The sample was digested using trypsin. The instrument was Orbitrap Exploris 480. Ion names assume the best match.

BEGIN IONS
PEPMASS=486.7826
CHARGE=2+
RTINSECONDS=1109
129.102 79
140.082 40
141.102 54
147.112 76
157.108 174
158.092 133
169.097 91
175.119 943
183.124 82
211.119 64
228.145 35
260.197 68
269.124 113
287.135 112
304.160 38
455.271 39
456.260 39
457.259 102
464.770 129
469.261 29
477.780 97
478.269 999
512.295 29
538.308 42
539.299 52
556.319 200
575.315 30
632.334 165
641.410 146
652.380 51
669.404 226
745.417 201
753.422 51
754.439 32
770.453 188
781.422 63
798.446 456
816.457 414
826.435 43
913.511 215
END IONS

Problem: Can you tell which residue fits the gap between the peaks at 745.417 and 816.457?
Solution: Peak-to-peak difference 71.040; matches alanine (A), residue mass 71.037.

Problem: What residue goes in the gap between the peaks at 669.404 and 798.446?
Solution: The gap is 129.042, which matches glutamate (E), residue mass 129.043.

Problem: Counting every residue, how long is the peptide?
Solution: 9 amino acid residues.

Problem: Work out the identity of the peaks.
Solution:
175.119,y1 +R
304.160,y2 +E
575.315,y5 +GTI
632.334,y6 +G
745.417,y7 +I
816.457,y8 +A
228.145,b2 +RA
455.271,b5 +IGG
556.319,b6 +T
669.404,b7 +I
798.446,b8 +E
157.108,y1-H2O
158.092,y1-NH3
287.135,y2-NH3
211.119,b2-NH3
538.308,b6-H2O
539.299,b6-NH3
652.380,b7-NH3
781.422,b8-NH3
641.410,a7
770.453,a8
477.780,precursor-H2O^2+
478.269,precursor-NH3^2+

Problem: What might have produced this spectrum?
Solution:
1. RAIGGTIER (99%)

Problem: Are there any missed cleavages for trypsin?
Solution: It contains 1, located after R1.

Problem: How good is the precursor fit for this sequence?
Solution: A theoretical m/z of 486.7829 puts the error at -0.6 ppm.